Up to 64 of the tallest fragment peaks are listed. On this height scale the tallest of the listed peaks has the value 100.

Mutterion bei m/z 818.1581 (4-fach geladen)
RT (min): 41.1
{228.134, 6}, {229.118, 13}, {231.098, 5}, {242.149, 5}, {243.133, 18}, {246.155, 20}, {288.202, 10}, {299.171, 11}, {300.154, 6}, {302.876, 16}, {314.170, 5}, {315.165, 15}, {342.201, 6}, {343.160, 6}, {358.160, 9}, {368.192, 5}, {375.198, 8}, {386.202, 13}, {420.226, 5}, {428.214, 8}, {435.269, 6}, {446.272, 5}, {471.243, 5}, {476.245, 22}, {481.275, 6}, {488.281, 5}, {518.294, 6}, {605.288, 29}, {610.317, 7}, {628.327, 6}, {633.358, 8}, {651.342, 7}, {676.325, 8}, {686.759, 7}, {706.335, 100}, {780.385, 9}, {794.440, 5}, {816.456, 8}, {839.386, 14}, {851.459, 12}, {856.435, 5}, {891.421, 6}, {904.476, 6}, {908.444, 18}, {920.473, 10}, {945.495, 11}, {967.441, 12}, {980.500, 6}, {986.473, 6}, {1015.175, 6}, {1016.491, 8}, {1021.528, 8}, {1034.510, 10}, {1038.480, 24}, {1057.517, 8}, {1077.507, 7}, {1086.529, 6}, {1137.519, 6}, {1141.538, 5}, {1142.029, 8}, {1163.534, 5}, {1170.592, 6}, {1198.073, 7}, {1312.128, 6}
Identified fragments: -
Best candidate: unassigned
Measured neutral mass: 3268.603 Da

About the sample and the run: Organism(s): Mus musculus. Conditions of this sample: genotype: wild type; treatment: anti-MCCA antibody pull-down. Enzyme used for proteolysis: trypsin. Note that the data were acquired on Q Exactive with HCD fragmentation.